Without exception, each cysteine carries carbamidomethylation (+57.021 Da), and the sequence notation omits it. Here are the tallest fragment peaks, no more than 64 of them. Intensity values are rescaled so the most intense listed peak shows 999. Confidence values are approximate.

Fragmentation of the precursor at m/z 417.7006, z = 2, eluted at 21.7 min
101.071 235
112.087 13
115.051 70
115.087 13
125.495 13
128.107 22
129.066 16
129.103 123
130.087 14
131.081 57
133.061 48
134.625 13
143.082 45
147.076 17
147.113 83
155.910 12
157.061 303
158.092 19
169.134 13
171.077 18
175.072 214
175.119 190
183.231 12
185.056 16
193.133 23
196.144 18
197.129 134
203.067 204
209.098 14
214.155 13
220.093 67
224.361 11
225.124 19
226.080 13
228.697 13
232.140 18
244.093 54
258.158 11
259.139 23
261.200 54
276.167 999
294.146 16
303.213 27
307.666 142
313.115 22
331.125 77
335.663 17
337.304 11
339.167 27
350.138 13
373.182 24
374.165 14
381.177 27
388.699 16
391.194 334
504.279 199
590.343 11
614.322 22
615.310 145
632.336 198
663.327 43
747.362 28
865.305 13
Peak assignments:
- 175.119: y1 +R
- 276.167: y2 +T
- 391.194: y3 +D
- 504.279: y4 +I
- 632.336: y5 +Q
- 747.362: y6 +D
- 203.067: b2 +SD
- 331.125: b3 +Q
- 158.092: y1-NH3
- 258.158: y2-H2O
- 259.139: y2-NH3
- 373.182: y3-H2O
- 374.165: y3-NH3
- 614.322: y5-H2O
- 615.310: y5-NH3
- 307.666: y5-H2O++
- 185.056: b2-H2O
- 313.115: b3-H2O
- 175.072: a2
- 244.093: internal DQ
- 101.071: imm. Q
- 112.087: imm. R-NH3
Match: SDQIDTR
Chance of being right: 0.99
Explained intensity: 68%; Cleavages seen: 6 of 6; Protein: Cubilin (CUBN, O60494); Protein positions: 1145-1151; Neutral mass: 833.387 Da; Residues whose order the peaks leave open: none

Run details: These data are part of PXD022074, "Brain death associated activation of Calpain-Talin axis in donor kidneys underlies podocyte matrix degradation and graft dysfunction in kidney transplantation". The sample is from Homo sapiens. Recorded for this sample: run type: fraction series; material: kidney cortex biopsy, pooled; fraction: gel slice 02. Peptides were produced with trypsin as the protease. MS instrument: Q Exactive HF.